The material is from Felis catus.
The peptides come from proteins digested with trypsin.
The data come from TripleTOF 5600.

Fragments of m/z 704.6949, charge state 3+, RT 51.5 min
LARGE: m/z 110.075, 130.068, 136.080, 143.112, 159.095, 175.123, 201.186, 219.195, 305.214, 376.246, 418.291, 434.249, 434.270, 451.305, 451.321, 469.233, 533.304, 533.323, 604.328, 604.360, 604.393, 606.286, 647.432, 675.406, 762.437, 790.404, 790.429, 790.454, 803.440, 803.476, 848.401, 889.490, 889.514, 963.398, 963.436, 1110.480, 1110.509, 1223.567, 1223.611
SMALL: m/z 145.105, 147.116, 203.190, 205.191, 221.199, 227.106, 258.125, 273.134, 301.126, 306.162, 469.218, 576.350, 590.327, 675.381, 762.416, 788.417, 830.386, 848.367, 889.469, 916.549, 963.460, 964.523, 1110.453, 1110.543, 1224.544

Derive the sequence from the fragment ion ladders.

The precursor ion (m/z 704.6949, charge 3+) has a neutral mass of 2111.063 Da.

y ladder, starting at 19.018 for water plus a proton, read from the C-terminus:
y2 306.162: +287.144 = possibly M + R, or T + W
y3 469.218: +163.056 = Y
y4 606.286: +137.068 = H
y6 848.401: +242.115 = possibly E + L/I, or N + Q
y7 963.436: +115.035 = D
y8 1110.509: +147.073 = F
Intact peptide (MH+) less the final y ion: 1001.56 = an unread stretch

The b series goes from the N-terminus, and its starting value is a proton (1.007):
b1 434.249: +433.242 = E with the terminal +304.21
b2 533.323: +99.074 = V
b3 604.360: +71.037 = A
b4 790.429: +186.069 = W
b5 889.514: +99.085 = V

Between the cleavages of b 889.514 and y 1110.509, by the precursor mass: 113.05 = L/I

So far the sequence reads (itraq8)-EVAWVLFD[242.115 Da]HY[287.144 Da], with masses in place of the unread parts. Leu and Ile weigh the same, so both are written L.

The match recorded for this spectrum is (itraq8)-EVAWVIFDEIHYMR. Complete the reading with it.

242.115 Da is EI, whose residues add up to 242.127.
287.144 Da is MR, whose residues add up to 287.142.
Peptide mass: 2111.082 Da (calculated).

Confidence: very high
Explained peaks: 604.36 = b3, 790.43 = b4, 434.25 = b1, 533.32 = b2, 1110.51 = y8, 606.29 = y4, 790.40 = y12++, 305.21 = intact tag, 1223.57 = y9, 848.40 = y6, 889.51 = b5, 963.44 = y7, 469.22 = y3, 306.16 = y2, 830.39 = y6-H2O